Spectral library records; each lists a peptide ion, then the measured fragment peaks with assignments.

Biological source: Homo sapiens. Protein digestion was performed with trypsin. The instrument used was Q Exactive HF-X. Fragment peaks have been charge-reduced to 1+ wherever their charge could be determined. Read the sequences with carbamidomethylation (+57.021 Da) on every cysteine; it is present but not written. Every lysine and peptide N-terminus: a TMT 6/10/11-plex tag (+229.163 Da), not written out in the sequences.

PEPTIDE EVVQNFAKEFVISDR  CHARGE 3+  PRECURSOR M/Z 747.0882
#1 (101.071;6) <immonium Q>
#2 (104.053;3)
#3 (110.072;14)
#4 (120.081;20) <immonium F>
#5 (133.043;3)
#6 (136.076;6)
#7 (158.093;6) <y1-NH3>
#8 (173.150;5)
#9 (175.120;44) <y1>
#10 (176.160;4)
#11 (186.154;4)
#12 (188.160;4)
#13 (201.124;4)
#14 (230.171;66) <intact tag>
#15 (248.182;9)
#16 (288.205;10)
#17 (317.204;24)
#18 (331.219;9) <a1>
#19 (359.214;22) <b1>
#20 (360.153;4) <y3-NH3>
#21 (376.241;4)
#22 (376.277;7)
#23 (377.179;5) <y3>
#24 (404.236;20)
#25 (430.288;5) <a2>
#26 (459.285;5)
#27 (461.257;14)
#28 (462.260;17)
#29 (490.264;4) <y4>
#30 (557.351;14) <b3>
#31 (616.336;11)
#32 (632.366;21)
#33 (642.351;12)
#34 (659.363;8)
#35 (660.362;58)
#36 (675.372;10)
#37 (685.403;10)
#38 (701.388;11)
#39 (703.367;15)
#40 (711.373;5)
#41 (717.387;8)
#42 (719.399;100)
#43 (729.383;29)
#44 (736.401;6) <y6>
#45 (799.453;7) <b5>
#46 (865.445;4) <y7>
#47 (915.556;17)
#48 (1278.644;14)
#49 (1374.823;6) <b8>
#50 (1410.681;4)
#51 (1438.675;7)
#52 (1503.862;11) <b9>
#53 (1554.854;4) <y11>
#54 (1623.938;4)
#55 (1650.931;11) <b10>
#56 (1750.002;7) <b11>
#57 (1781.982;5) <y13>
#58 (1882.054;5)
#59 (2010.096;4)
#60 (2066.128;14)
#61 (2082.131;13)
#62 (2084.137;29)
#63 (2222.237;7)
#64 (2240.259;26)
Match probability: 99%

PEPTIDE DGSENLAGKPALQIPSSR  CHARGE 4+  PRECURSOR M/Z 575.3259
#1 (101.071;7) <immonium Q>
#2 (110.071;13)
#3 (120.081;100)
#4 (136.076;5)
#5 (141.103;4)
#6 (169.097;8)
#7 (169.134;19)
#8 (175.119;17) <y1>
#9 (197.129;5)
#10 (217.082;4)
#11 (230.171;39) <intact tag>
#12 (264.653;8)
#13 (273.166;8)
#14 (286.152;5)
#15 (303.178;48)
#16 (312.156;11)
#17 (315.260;4)
#18 (343.255;7)
#19 (370.201;4)
#20 (376.276;6)
#21 (379.206;11)
#22 (383.193;9)
#23 (400.277;16)
#24 (415.288;9)
#25 (419.261;7)
#26 (429.210;4) <y4-NH3>
#27 (436.720;5)
#28 (445.262;7)
#29 (446.237;25) <y4>
#30 (486.325;7)
#31 (489.250;10) <b3>
#32 (509.341;30)
#33 (528.299;8)
#34 (537.336;82)
#35 (546.310;16)
#36 (559.321;4) <y5>
#37 (588.311;5)
#38 (590.299;4) <a4>
#39 (618.295;16) <b4>
#40 (656.358;12)
#41 (656.409;15)
#42 (659.349;15)
#43 (674.369;11)
#44 (684.404;33)
#45 (704.343;4) <a5>
#46 (732.338;31) <b5>
#47 (755.442;24)
#48 (774.375;18)
#49 (838.518;8)
#50 (873.447;7)
#51 (887.505;5)
#52 (890.444;65)
#53 (968.554;4) <y9>
#54 (969.557;5) <y9 isotope>
#55 (970.497;16)
#56 (1003.529;6)
#57 (1066.590;4)
#58 (1302.746;5) <a9>
#59 (1330.740;10) <b9>
#60 (1382.839;13) <y11>
#61 (1453.876;17) <y12>
#62 (1566.884;9)
#63 (1569.898;8)
#64 (1725.016;32)
Match probability: 99%

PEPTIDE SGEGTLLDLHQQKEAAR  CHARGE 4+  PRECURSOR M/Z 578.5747
#1 (102.055;5) <immonium E>
#2 (110.072;52) <immonium H>
#3 (155.126;4)
#4 (158.093;6) <y1-NH3>
#5 (158.136;5)
#6 (173.150;5)
#7 (175.119;31) <y1>
#8 (176.160;4)
#9 (214.240;7)
#10 (214.249;6)
#11 (223.156;4) <internal-LH-CO>
#12 (230.171;57) <intact tag>
#13 (234.124;4)
#14 (251.151;12) <internal-LH>
#15 (266.125;6) <internal-HQ>
#16 (317.192;9) <y3>
#17 (374.225;11) <b2>
#18 (376.276;12)
#19 (379.209;4) <internal-LHQ>
#20 (393.234;5)
#21 (457.767;5) <y6-NH3++>
#22 (473.329;4)
#23 (475.272;6) <a3>
#24 (503.267;28) <b3>
#25 (521.306;7) <y7-H2O++>
#26 (560.289;36) <b4>
#27 (591.367;7)
#28 (615.331;14)
#29 (617.311;11)
#30 (633.342;24) <a5>
#31 (643.327;31) <b5-H2O>
#32 (661.337;72) <b5>
#33 (728.416;6)
#34 (746.427;12) <a6>
#35 (756.412;4) <b6-H2O>
#36 (774.422;36) <b6>
#37 (803.496;10) <y5>
#38 (887.508;4) <b7>
#39 (931.555;27) <y6>
#40 (984.535;4)
#41 (1002.533;40) <b8>
#42 (1039.548;5)
#43 (1042.555;4)
#44 (1042.588;17) <y7-NH3>
#45 (1059.614;69) <y7>
#46 (1142.672;13)
#47 (1161.633;9)
#48 (1179.644;4) <y8-NH3>
#49 (1196.672;100) <y8>
#50 (1266.654;4)
#51 (1269.661;8)
#52 (1309.757;46) <y9>
#53 (1382.746;5)
#54 (1407.755;4) <y10-NH3>
#55 (1418.774;5)
#56 (1424.783;58) <y10>
#57 (1520.849;4) <y11-NH3>
#58 (1537.869;36) <y11>
#59 (1575.903;37)
#60 (1578.908;24)
#61 (1650.950;10) <y12>
#62 (1733.026;71)
#63 (2153.268;28)
#64 (2311.392;35)
Match probability: 99%

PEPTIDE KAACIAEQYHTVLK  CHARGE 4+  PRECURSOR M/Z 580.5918
#1 (101.071;12) <immonium Q>
#2 (102.055;7) <immonium E>
#3 (110.072;100) <immonium H>
#4 (120.081;11)
#5 (136.076;47) <immonium Y>
#6 (155.126;4)
#7 (158.093;4)
#8 (173.129;6)
#9 (173.150;5)
#10 (175.119;26)
#11 (176.160;4)
#12 (188.160;5)
#13 (214.280;4)
#14 (230.171;69) <intact tag>
#15 (239.115;5) <internal-HT>
#16 (248.181;5)
#17 (301.130;4) <internal-YH>
#18 (322.188;11)
#19 (377.280;4)
#20 (428.769;4)
#21 (457.778;4)
#22 (489.361;42) <y2>
#23 (539.340;5)
#24 (559.434;5) <a1>
#25 (571.978;7)
#26 (572.320;5)
#27 (588.430;26) <y3>
#28 (658.468;6) <b2>
#29 (689.478;34) <y4>
#30 (701.509;4) <a3>
#31 (729.504;8) <b3>
#32 (751.546;38)
#33 (808.526;17) <y5-H2O>
#34 (826.537;9) <y5>
#35 (857.534;4)
#36 (861.540;9) <a4>
#37 (889.535;37) <b4>
#38 (974.624;16) <a5>
#39 (1002.620;35) <b5>
#40 (1073.657;52) <b6>
#41 (1077.612;5)
#42 (1162.699;5)
#43 (1174.705;10) <a7>
#44 (1190.697;8)
#45 (1202.700;78) <b7>
#46 (1219.727;30)
#47 (1289.768;5)
#48 (1302.764;17) <a8>
#49 (1330.759;76) <b8>
#50 (1418.809;9)
#51 (1465.828;6) <a9>
#52 (1493.821;12) <b9>
#53 (1582.856;17)
#54 (1585.869;12)
#55 (1685.925;4)
#56 (1731.931;6) <b11>
#57 (1739.988;45)
#58 (1784.993;10)
#59 (2146.220;5)
#60 (2301.343;22)
#61 (2583.439;9)
#62 (2587.457;9)
#63 (2723.561;5)
#64 (2741.570;32)
Match probability: 99%